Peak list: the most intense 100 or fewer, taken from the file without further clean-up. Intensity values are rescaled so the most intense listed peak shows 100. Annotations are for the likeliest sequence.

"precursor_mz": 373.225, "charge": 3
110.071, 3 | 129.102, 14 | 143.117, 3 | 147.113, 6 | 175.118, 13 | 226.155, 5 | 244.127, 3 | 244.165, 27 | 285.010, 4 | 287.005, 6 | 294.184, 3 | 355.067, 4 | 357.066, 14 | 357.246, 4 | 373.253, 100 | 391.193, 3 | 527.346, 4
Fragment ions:
| m/z | ion |
|---|---|
| 129.102 | y_1-18 |
| 147.113 | y_1 |
| 226.155 | y_2-18 |
| 244.127 | b_2 |
| 244.165 | y_2 |
| 357.246 | y_3 |
| 391.193 | b_3 |
| 527.346 | y_5 |
Likeliest peptide: KDFVTAVLPK
Estimated confidence: 0.99
Elemental formula: C53H88N12O14 | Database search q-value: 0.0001 | From protein: Sec translocon accessory complex subunit YajC (VC_0742, Q9KTY8) | Species: Vibrio cholerae | Observed mass: 1116.653 Da

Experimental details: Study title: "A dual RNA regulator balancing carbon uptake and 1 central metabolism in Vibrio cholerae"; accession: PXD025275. Taxonomy: Vibrio cholerae O1 biovar El Tor str. N16961. Anti-FLAG co-immunoprecipitation from mid-log LB cultures; SP3 cleanup, reduction, alkylation, trypsin digestion; nanoLC on Acclaim PepMap C18 (50 cm) coupled to Q Exactive Plus; Proteome Discoverer SequestHT search. Conditions of this sample: material: cell lysate immunoprecipitate; genotype: wild type with SPA-tagged vcdP over-expression plasmid; treatment: anti-FLAG pull-down; medium: LB; time: mid-log phase. Peptides were produced with trypsin as the protease. The instrument was Q Exactive Plus, and the fragmentation method was HCD.